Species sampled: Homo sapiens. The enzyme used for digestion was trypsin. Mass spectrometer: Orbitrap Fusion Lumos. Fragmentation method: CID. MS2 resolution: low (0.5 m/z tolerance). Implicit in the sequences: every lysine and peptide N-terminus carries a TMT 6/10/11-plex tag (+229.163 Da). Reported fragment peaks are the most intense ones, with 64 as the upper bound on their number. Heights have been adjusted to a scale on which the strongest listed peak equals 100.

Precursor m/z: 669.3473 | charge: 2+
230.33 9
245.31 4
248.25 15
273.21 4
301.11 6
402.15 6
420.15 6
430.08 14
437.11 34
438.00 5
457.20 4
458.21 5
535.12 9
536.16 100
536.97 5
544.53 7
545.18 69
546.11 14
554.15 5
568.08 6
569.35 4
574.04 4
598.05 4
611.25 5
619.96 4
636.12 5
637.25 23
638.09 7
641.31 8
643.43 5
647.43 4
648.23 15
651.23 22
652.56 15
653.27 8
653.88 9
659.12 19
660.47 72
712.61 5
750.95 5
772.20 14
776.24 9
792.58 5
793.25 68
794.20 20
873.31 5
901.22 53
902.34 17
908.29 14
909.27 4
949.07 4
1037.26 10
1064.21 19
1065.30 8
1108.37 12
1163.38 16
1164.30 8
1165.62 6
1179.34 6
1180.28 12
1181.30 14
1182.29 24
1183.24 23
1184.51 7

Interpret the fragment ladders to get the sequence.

Precursor record: m/z 669.3473 | charge 2+ | neutral mass 1336.680 Da.

y series | from C-terminus | start H2O + H+ (19.018):
y? 437.11: +418.09 = a gap (residues unknown)
y? 793.25: +356.14 = a gap (residues unknown)
y? 908.29: +115.04 = D
y? 1037.26: +128.97 = E
From the final y ion to the full peptide (MH+): 300.43 = A with the terminal +229.16

b ladder (N-terminus first), start = proton (1.007):
b1 301.11: +300.10 = A with the terminal +229.16
b2 430.08: +128.97 = E
b3 545.18: +115.10 = D
b4 659.12: +113.94 = N
b5 772.20: +113.08 = L/I
b6 901.22: +129.02 = E
b7 1064.21: +162.99 = Y
b8 1163.38: +99.17 = V
Remainder from the last b ion to MH+ minus water: 156.30 = R

The peptide assignment is AEDNLEYVR, for which the calculated mass is 1336.683 Da. These steps cannot tell L from I.

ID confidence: very strong, 99%
Assignments:
301.11	b1
402.15	a2
420.15	y3-NH3
430.08	b2
437.11	y3
438.00	y3 13C
545.18	b3
546.11	b3 13C
659.12	b4
660.47	p-H2O²⁺
772.20	b5
776.24	y6-NH3
793.25	y6
794.20	y6 13C
873.31	a6
901.22	b6
902.34	b6 13C
908.29	y7
909.27	y7 13C
1037.26	y8
1064.21	b7
1065.30	b7 13C
1163.38	b8
1164.30	b8 13C